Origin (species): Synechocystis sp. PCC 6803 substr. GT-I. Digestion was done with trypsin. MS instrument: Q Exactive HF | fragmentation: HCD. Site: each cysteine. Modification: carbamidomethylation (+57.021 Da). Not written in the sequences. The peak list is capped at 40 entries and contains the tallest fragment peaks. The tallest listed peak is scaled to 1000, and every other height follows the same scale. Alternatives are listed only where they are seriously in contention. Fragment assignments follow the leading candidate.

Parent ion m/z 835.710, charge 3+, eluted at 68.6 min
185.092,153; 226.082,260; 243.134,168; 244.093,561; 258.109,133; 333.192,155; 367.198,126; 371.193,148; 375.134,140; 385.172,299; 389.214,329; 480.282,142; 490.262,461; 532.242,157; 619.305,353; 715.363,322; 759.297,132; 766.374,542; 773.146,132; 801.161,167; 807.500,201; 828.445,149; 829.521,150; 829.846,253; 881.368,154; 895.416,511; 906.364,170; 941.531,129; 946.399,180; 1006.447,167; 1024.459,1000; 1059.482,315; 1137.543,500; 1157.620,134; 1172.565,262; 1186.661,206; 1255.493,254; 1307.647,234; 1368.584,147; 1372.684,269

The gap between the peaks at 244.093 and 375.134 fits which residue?
A residue mass of 131.040, that of methionine (M), matches the observed gap of 131.041.

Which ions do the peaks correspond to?
m/z 1024.46: y8
m/z 244.09: b2
m/z 766.37: y6
m/z 895.42: y7
m/z 1137.54: y9
m/z 490.26: y4
m/z 619.31: y5
m/z 389.21: y3
m/z 385.17: int(PSAE)
m/z 226.08: b2-H2O
m/z 1255.49: b11
m/z 1307.65: y11
m/z 906.36: b8
m/z 243.13: int(IE)
m/z 1006.45: y8-H2O
m/z 532.24: int(PSAEF)
m/z 185.09: int(PS)
m/z 1368.58: b12
m/z 375.13: b3
m/z 759.30: b7

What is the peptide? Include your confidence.
- ENMPSAEFYEGLIEEFETNQK: secure

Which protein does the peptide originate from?
Slr1618 protein (slr1618, P72896), residues 81 to 101.

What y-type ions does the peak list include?
y3, y4, y5, y6, y7, y8, y9 and y11.

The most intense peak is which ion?
m/z: 1024.459 | Ion: y8 | Description: the last 8 residues (EEFETNQK), charge 1+

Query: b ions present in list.
b2, b3, b7, b8, b11 and b12.